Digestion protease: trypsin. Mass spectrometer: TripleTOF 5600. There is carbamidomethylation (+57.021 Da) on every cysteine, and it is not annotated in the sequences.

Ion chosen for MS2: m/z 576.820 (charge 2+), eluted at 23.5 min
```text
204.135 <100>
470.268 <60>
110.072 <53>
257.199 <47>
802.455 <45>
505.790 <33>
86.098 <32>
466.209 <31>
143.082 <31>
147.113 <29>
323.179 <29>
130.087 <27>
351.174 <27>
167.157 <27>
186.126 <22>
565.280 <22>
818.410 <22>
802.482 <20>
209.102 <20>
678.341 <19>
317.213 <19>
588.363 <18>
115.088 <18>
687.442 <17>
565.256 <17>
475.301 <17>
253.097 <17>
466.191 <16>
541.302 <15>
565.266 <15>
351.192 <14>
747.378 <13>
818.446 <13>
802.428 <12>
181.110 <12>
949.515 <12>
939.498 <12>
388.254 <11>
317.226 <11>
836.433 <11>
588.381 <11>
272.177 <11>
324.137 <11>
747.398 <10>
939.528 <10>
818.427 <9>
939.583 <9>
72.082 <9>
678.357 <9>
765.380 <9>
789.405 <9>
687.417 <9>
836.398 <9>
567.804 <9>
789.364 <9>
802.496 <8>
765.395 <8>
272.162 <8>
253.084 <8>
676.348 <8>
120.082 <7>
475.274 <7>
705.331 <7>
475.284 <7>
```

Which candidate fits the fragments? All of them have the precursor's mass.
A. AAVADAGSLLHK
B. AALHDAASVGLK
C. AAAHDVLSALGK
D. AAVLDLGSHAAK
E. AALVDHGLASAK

Pick C, AAAHDVLSALGK. Matches among the b and y ions: 4 for A, 6 for B, 20 for C, 5 for D and 5 for E.

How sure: 0.99
Assignments: 72.08 = imm. V; 86.10 = imm. L/I; 110.07 = imm. H; 115.09 = a2; 130.09 = y1-NH3; 143.08 = b2; 147.11 = y1; 181.11 = internal AH-CO; 186.13 = a3; 204.14 = y2; 209.10 = internal AH; 272.16 = internal LSA; 317.21 = y3; 351.17 = b4; 388.25 = y4; 466.21 = b5; 470.27 = y9++; 475.28 = y5; 505.79 = y10++; 541.30 = y11++; 565.27 = b6; 588.36 = y6; 678.36 = b7; 687.44 = y7; 747.38 = b8-H2O; 765.40 = b8; 802.46 = y8; 818.41 = b9-H2O; 836.43 = b9; 939.53 = y9; 949.52 = b10